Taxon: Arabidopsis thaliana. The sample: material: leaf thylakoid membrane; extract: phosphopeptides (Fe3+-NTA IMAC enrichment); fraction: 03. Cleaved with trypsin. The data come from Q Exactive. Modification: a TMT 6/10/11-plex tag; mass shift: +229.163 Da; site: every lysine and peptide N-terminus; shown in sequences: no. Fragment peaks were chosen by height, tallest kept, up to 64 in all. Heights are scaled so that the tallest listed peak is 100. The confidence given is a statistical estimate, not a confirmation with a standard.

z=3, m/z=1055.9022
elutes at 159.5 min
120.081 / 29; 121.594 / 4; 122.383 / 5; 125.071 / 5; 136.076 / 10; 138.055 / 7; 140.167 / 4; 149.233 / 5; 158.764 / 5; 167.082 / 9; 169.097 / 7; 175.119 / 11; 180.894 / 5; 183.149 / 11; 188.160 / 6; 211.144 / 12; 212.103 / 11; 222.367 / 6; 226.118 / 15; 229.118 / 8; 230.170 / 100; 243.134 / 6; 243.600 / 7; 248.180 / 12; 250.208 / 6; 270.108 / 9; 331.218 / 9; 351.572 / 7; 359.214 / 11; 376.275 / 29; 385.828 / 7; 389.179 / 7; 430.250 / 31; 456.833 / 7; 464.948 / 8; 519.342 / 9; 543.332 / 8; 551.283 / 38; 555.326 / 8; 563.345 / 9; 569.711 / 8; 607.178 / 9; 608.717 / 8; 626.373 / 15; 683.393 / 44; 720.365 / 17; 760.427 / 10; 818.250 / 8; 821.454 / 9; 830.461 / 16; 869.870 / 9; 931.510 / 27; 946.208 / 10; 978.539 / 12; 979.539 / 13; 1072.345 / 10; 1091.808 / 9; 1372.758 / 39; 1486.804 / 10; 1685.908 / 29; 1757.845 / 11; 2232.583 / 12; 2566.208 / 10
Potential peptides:
1) EAPVGFTPPQLDPNTPSPIFAGSTGGLLR (fairly high, 90%)
Molecular formula: C141[13C]4H226N35[15N]O43
Precursor mass error: +4.4 ppm
Intensity explained: 48%
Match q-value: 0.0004
Annotated peaks: 120.081 -> immonium F, 175.119 -> y1, 230.170 -> intact tag, 331.218 -> a1, 359.214 -> b1, 430.250 -> b2, 551.283 -> int(PPQLD), 626.373 -> b4, 683.393 -> b5, 760.427 -> y8, 830.461 -> b6, 931.510 -> b7, 978.539 -> y10, 979.539 -> y10 13C, 1372.758 -> y14